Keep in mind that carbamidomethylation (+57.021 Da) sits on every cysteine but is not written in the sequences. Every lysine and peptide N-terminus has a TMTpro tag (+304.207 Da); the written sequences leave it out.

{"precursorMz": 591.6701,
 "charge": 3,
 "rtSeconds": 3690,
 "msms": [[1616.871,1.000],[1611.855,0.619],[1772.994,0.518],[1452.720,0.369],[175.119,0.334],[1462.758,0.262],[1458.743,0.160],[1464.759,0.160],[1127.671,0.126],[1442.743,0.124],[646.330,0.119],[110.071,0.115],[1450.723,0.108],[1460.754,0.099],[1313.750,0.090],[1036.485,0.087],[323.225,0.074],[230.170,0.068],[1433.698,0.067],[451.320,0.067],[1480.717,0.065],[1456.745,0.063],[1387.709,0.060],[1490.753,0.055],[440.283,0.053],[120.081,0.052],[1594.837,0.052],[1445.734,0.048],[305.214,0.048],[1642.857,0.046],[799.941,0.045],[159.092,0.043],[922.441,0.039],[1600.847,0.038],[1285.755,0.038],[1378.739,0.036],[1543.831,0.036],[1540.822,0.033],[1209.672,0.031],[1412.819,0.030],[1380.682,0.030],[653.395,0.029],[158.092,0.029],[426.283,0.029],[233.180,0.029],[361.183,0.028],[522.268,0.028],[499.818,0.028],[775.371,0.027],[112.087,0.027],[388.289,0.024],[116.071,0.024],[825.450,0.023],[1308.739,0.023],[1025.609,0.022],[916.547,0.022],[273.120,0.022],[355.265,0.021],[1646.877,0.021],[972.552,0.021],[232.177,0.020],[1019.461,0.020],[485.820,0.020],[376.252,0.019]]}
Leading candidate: KNFEWVADR (99%)
Elemental formula: C69[13C]14H127N17[15N]4O21 | Share of listed intensity explained: 29%
Fragment assignments: 175.119 y1 | 361.183 y3 | 646.330 y5 | 775.371 y6 | 922.441 y7 | 1036.485 y8 | 426.283 b2(2+) | 499.818 b3(2+) | 1127.671 b4 | 1313.750 b5 | 1412.819 b6 | 799.941 b8(2+) | 158.092 y1-NH3 | 273.120 y2-NH3 | 1019.461 y8-NH3 | 1285.755 a5 | 1772.994 precursor | 112.087 immonium R-NH3 | 120.081 immonium F | 159.092 immonium W | 305.214 tag ion

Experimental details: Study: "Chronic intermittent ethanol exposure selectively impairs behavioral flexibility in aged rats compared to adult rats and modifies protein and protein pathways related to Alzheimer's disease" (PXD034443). This one is from Rattus norvegicus. Enzymatic digestion was performed using trypsin. Instrument for these spectra: Q Exactive HF.